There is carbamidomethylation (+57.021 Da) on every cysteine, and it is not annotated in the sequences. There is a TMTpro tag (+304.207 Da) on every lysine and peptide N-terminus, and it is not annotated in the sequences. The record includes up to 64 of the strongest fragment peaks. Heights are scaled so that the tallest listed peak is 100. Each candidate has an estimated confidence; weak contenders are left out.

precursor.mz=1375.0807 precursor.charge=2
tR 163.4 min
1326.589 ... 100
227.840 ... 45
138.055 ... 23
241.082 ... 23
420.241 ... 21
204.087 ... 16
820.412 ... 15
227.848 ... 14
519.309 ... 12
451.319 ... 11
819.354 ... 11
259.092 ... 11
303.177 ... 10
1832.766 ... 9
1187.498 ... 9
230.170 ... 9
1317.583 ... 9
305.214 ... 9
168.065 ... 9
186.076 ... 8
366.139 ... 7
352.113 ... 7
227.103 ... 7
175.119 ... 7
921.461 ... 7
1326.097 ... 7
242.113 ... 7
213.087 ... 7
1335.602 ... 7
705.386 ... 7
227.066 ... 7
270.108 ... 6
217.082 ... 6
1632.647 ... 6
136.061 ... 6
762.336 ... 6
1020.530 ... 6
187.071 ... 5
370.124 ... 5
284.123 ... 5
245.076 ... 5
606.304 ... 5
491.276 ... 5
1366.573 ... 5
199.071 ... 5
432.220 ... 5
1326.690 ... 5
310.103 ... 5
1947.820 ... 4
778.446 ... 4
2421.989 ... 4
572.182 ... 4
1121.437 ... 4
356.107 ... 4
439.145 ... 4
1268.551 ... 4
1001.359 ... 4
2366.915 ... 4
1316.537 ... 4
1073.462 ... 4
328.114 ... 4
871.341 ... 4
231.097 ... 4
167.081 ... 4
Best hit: DVWDTVGEEEGGGAGS[+79.9663]GGGSEEGAR [confident, 99%]
Modified residues: phosphorylation on S16
Chemical formula: C102[13C]7H167N30[15N]2O49P
Precursor error: -0.2 ppm
Matched intensity: 24%
Cleavages seen: 11 of 24
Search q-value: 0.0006
Fragment assignments:
1326.589 ... 100 ?
227.840 ... 45 ?
138.055 ... 23 ?
241.082 ... 23 ?
420.241 ... 21 b1
204.087 ... 16 ?
820.412 ... 15 b4
227.848 ... 14 ?
519.309 ... 12 b2
451.319 ... 11 ?
819.354 ... 11 y9
259.092 ... 11 ?
303.177 ... 10 y3
1832.766 ... 9 ?
1187.498 ... 9 y15-98
230.170 ... 9 ?
1317.583 ... 9 ?
305.214 ... 9 intact tag
168.065 ... 9 ?
186.076 ... 8 ?
366.139 ... 7 ?
352.113 ... 7 ?
227.103 ... 7 ?
175.119 ... 7 y1
921.461 ... 7 b5
1326.097 ... 7 parent-98^2
242.113 ... 7 ?
213.087 ... 7 ?
1335.602 ... 7 ?
705.386 ... 7 b3
227.066 ... 7 ?
270.108 ... 6 ?
217.082 ... 6 ?
1632.647 ... 6 ?
136.061 ... 6 ?
762.336 ... 6 y8
1020.530 ... 6 b6
187.071 ... 5 ?
370.124 ... 5 ?
284.123 ... 5 ?
245.076 ... 5 ?
606.304 ... 5 ?
491.276 ... 5 ?
1366.573 ... 5 parent-17^2
199.071 ... 5 ?
432.220 ... 5 y4
1326.690 ... 5 ?
310.103 ... 5 ?
1947.820 ... 4 ?
778.446 ... 4 ?
2421.989 ... 4 ?
572.182 ... 4 ?
1121.437 ... 4 ?
356.107 ... 4 ?
439.145 ... 4 ?
1268.551 ... 4 ?
1001.359 ... 4 ?
2366.915 ... 4 ?
1316.537 ... 4 y16-98
1073.462 ... 4 y13-98
328.114 ... 4 ?
871.341 ... 4 ?
231.097 ... 4 ?
167.081 ... 4 ?

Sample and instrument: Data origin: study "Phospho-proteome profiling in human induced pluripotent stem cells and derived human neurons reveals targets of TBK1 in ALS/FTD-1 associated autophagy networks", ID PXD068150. Sample species: Homo sapiens. The study identifies TBK1 phosphorylation targets linked to ALS/FTD by comparing isogenic induced pluripotent stem cell lines with different TBK1 genotypes, both as proliferating stem cells and as induced excitatory neurons. Samples were multiplexed with TMTpro 18-plex labels and analysed by phosphoproteomics normalised to protein abundance. Proteolysis was carried out with trypsin. Precursor fragmentation: HCD.